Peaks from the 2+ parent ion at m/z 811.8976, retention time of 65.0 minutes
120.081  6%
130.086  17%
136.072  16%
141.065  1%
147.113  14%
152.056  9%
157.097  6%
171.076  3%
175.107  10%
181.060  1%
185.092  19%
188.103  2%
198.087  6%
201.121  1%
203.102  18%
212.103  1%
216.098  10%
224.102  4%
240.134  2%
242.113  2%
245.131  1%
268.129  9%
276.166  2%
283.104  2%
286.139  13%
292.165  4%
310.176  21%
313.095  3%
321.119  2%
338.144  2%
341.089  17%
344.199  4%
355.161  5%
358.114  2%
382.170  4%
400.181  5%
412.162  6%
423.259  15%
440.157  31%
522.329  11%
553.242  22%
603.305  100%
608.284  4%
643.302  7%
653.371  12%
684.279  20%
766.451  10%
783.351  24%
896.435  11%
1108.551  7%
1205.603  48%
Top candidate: TTTNPY[Phospho]VLMVLYK
Estimated confidence: firm
Lower-ranked matches: none close
Chemical formula: C72H116N15O23PS
Precursor mass error: -1.3 ppm
Share of listed intensity explained: 81%
Neutral mass: 1621.781 Da
Peak identities: {"130.086": "y1-NH3", "147.113": "y1", "175.107": "a2", "185.092": "b2-H2O", "188.103": "int. TN-CO", "198.087": "int. TN-H2O", "203.102": "b2", "212.103": "int. NP", "216.098": "int. TN", "245.131": "int. LM", "286.139": "b3-H2O", "292.165": "y2-H2O", "310.176": "y2", "313.095": "int. PY[Phospho]-CO", "341.089": "int. PY[Phospho]", "344.199": "int. VLM", "400.181": "b4-H2O", "423.259": "y3", "440.157": "int. PY[Phospho]V", "522.329": "y4", "553.242": "int. PY[Phospho]VL", "603.305": "y9++", "653.371": "y5", "684.279": "int. PY[Phospho]VLM", "766.451": "y6", "783.351": "int. PY[Phospho]VLMV", "1108.551": "y8", "1205.603": "y9"}

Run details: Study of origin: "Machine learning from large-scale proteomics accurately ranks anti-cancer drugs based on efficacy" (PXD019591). The sample material stems from Homo sapiens. Experimental condition: material: cancer cell line. Protease used: trypsin. Analysis was carried out on Q Exactive Plus.